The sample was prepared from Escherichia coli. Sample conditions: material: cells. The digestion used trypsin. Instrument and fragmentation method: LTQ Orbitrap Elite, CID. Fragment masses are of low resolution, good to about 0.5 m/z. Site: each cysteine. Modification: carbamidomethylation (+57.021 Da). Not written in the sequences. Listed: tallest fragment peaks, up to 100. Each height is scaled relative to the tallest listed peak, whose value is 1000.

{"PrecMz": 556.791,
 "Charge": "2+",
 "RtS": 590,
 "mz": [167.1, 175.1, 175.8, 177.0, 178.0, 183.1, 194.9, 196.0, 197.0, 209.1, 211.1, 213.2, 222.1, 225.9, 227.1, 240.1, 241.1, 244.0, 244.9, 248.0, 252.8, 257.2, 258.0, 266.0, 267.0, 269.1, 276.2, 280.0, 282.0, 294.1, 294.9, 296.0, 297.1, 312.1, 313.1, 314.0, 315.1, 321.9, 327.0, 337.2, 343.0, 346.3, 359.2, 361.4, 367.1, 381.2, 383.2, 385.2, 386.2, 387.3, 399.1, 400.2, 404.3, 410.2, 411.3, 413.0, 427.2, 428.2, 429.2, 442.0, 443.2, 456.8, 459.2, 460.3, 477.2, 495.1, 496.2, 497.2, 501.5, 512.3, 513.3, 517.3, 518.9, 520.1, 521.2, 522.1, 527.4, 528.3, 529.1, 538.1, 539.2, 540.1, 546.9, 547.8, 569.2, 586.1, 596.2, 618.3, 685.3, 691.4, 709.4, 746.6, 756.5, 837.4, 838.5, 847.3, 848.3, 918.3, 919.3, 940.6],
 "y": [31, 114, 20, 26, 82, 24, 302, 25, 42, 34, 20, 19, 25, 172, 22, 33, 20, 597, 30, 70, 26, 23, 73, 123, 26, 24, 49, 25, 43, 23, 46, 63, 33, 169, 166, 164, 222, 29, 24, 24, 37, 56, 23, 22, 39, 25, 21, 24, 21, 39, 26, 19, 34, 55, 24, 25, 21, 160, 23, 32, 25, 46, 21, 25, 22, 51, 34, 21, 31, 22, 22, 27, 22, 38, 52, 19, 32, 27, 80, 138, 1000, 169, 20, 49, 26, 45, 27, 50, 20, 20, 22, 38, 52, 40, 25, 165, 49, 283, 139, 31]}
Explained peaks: 177.0 b2-H2O | 194.9 b2 | 266.0 b3 | 367.1 b4 | 477.2 b5-H2O | 495.1 b5 | 517.3 y4 | 596.2 b6 | 618.3 y5 | 709.4 b7 | 837.4 b8 | 838.5 b8 iso1 | 847.3 y7 | 848.3 y7 iso1 | 918.3 y8 | 919.3 y8 iso1
Sequence: GHATQTLQEK
Confidence: 0.99
Formula: C46H77N15O17
Theoretical neutral mass: 1111.5622 Da
Explained intensity: 20%
From protein: Gamma-glutamyl-gamma-aminobutyrate hydrolase (puuD, Q8X7G2)
Residues: 21-30
Species: Escherichia coli
Order not fixed by the main ion series: G1-H2, E9-K10